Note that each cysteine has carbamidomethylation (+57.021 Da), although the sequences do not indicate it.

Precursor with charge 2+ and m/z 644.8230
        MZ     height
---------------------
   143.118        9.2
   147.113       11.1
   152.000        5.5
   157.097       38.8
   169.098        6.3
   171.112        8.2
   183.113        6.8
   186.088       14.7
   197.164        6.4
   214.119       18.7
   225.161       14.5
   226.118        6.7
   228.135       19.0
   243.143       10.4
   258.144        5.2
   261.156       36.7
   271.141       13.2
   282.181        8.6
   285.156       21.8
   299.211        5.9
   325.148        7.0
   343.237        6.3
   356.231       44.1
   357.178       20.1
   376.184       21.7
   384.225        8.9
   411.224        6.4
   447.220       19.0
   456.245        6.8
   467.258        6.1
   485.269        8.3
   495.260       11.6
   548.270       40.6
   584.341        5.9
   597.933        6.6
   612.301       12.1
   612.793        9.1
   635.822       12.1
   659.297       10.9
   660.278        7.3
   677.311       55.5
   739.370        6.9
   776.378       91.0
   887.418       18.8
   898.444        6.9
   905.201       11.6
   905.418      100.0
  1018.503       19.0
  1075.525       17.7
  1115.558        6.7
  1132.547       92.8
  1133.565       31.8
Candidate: GVGGLEVETADNK (confidence 0.99)
Modified residues: none | Theoretical neutral mass: 1287.6307 Da | Intensity explained: 75% | Stretches of unproven order: G1-V2
Peak annotations:
147.113  y1
261.156  y2
376.184  y3
447.220  y4
548.270  y5
677.311  y6
776.378  y7
905.418  y8
1018.503  y9
1075.525  y10
1132.547  y11
157.097  b2
214.119  b3
271.141  b4
384.225  b5
659.297  y6-H2O
660.278  y6-NH3
887.418  y8-H2O
495.260  b6-H2O
356.231  a5
635.822  precursor-H2O++
143.118  int. GL-CO
171.112  int. GL
228.135  int. GGL
357.178  int. GGLE

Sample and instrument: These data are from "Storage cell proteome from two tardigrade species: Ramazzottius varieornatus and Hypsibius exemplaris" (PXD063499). The study's record names Ramazzottius varieornatus and Hypsibius exemplaris. Sample details: material: storage cells; treatment: starved 48 h. The peptides come from proteins digested with trypsin. The mass spectrometer used was Orbitrap Exploris 480, with HCD as the fragmentation method.